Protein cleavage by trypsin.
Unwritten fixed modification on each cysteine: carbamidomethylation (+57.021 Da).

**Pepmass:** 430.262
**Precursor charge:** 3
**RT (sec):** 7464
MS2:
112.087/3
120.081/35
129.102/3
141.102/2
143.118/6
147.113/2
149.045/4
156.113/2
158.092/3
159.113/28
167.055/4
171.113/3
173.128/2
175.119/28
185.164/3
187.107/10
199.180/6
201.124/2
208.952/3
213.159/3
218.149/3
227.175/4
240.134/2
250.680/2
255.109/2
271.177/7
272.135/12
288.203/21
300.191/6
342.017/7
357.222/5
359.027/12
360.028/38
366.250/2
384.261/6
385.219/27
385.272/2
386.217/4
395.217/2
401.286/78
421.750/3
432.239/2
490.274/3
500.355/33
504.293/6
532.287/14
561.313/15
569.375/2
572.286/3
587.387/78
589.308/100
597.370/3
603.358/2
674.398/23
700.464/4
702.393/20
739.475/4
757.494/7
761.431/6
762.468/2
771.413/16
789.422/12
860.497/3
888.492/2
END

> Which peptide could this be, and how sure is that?
RDLFGLSVLIR
Reliability: very high
Could also be: none found

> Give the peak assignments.
112.09 = Imm-R-NH3 | 120.08 = Imm-F | 143.12 = internal GL-CO | 158.09 = y1-NH3 | 159.11 = internal SV-CO | 171.11 = internal GL | 173.13 = internal LS-CO | 175.12 = y1 | 185.16 = internal VL-CO | 187.11 = internal SV | 199.18 = internal LI-CO | 201.12 = internal LS | 213.16 = internal VL | 227.18 = internal LI | 250.68 = y4^2 | 255.11 = b2-NH3 | 271.18 = y2-NH3 | 272.14 = b2 | 288.20 = y2 | 300.19 = internal LSV | 357.22 = a3 | 384.26 = y3-NH3 | 385.22 = b3 | 395.22 = b7^2 | 401.29 = y3 | 500.36 = y4 | 504.29 = a4 | 532.29 = b4 | 561.31 = a5 | 569.38 = y5-H2O | 572.29 = b5-NH3 | 587.39 = y5 | 589.31 = b5 | 674.40 = a6 | 700.46 = y6 | 702.39 = b6 | 739.48 = y7-H2O | 757.49 = y7 | 761.43 = a7 | 771.41 = b7-H2O | 789.42 = b7 | 860.50 = a8 | 888.49 = b8

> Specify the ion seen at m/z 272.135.
m/z 272.135 is due to b2, that is, the first 2 residues (RD), charge 1+.

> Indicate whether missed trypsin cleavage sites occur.
Yes, 1: after R1.

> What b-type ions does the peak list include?
b2, b3, b4, b5, b6, b7 and b8.

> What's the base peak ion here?
Peak at m/z 589.308, assigned b5: the first 5 residues (RDLFG), charge 1+.